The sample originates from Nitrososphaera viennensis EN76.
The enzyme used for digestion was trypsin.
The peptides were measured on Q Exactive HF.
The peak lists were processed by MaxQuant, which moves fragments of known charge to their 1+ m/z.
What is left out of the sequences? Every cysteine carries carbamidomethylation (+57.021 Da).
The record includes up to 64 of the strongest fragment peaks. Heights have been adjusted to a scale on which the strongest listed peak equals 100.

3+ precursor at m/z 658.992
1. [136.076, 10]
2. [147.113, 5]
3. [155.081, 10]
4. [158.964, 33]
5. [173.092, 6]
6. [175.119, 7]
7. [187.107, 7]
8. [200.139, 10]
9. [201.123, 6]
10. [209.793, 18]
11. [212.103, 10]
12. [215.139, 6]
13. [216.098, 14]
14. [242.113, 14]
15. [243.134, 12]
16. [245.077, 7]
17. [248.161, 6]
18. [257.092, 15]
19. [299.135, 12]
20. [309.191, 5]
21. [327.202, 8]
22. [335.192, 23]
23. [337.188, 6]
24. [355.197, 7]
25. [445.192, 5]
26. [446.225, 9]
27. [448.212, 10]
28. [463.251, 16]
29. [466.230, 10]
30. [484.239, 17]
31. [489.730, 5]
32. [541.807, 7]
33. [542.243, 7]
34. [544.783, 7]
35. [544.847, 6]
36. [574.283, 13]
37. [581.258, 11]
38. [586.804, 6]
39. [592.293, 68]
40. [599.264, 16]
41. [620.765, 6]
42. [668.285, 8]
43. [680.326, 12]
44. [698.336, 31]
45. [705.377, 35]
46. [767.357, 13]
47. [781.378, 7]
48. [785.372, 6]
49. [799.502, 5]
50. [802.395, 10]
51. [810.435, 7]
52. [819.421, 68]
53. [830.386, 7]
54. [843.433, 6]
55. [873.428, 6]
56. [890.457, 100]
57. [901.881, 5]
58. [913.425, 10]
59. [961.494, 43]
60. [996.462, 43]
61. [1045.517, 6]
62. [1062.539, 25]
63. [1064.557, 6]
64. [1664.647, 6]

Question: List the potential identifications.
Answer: GPSLEDVSQTAANIEQSTK
Certainty: 0.99

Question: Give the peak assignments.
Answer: y1+ 147.113 | y2+ 248.161 | y3+ 335.192 | y4+ 463.251 | y5+ 592.293 | y6+ 705.377 | y7+ 819.421 | y8+ 890.457 | y9+ 961.494 | y10+ 1062.539 | b2+ 155.081 | b3+ 242.113 | b4+ 355.197 | b5+ 484.239 | b6+ 599.264 | b7+ 698.336 | b8+ 785.372 | b9+ 913.425 | y4-NH3+ 446.225 | y5-H2O+ 574.283 | y7-NH3+ 802.395 | y8-NH3+ 873.428 | y10-NH3+ 1045.517 | y11-H2O++ 586.804 | b4-H2O+ 337.188 | b5-H2O+ 466.230 | b6-H2O+ 581.258 | b7-H2O+ 680.326 | b8-H2O+ 767.357 | b10-H2O+ 996.462 | a4+ 327.202 | int(TA) 173.092 | int(VS) 187.107 | int(SL) 201.123 | int(LE-CO) 215.139 | int(SQ) 216.098 | int(LE) 243.134 | int(ED) 245.077 | int(SLED) 445.192 | int(PSLED) 542.243

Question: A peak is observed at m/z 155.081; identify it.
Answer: Peak at m/z 155.081, assigned b2+: the first 2 residues (GP), charge 1+.

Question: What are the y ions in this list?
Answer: y1, y2, y3, y4, y5, y6, y7, y8, y9 and y10.

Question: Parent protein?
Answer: Large ribosomal subunit protein uL6 (rpl6p, A0A060HGG4), residues 147 to 165.